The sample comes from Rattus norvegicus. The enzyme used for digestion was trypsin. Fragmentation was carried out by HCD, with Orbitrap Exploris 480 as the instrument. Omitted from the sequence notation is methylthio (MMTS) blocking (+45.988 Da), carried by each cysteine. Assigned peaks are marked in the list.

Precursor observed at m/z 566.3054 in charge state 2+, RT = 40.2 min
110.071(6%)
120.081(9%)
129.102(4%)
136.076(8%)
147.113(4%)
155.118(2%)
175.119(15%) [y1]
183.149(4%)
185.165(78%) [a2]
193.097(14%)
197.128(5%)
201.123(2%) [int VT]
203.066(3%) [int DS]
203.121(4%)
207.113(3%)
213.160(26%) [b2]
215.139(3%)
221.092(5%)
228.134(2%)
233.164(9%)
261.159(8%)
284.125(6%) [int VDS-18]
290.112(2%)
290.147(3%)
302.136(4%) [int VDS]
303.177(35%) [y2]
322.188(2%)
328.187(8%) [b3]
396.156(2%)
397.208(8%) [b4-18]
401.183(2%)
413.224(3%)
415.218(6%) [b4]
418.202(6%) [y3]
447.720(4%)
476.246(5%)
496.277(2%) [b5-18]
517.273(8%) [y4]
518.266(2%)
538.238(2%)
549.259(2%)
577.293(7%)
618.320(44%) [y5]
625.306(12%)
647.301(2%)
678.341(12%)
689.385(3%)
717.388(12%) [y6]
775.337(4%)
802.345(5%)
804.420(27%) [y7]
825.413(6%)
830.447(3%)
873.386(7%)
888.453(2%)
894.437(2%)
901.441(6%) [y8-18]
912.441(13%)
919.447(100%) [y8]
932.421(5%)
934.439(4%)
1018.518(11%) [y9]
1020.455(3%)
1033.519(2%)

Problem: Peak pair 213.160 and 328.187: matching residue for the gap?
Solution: Observed difference: 115.027. Matching residue: aspartate (D). Residue mass: 115.027.

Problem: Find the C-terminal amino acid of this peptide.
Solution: Arginine, symbol R.

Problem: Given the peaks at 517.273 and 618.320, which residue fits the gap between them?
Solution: It works out to 101.047, which fits threonine (T) (residue mass 101.048).

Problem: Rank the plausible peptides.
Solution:
* LVDSVTVDQR	firm, 99%

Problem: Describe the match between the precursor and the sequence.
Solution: Calculated m/z: 566.3039; error: +2.7 ppm.

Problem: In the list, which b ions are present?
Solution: b2, b3 and b4.

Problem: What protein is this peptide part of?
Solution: Ring finger protein 213 (Rnf213, A0A8I6AKP6), residues 2572 to 2581 (shared; other genes: 1).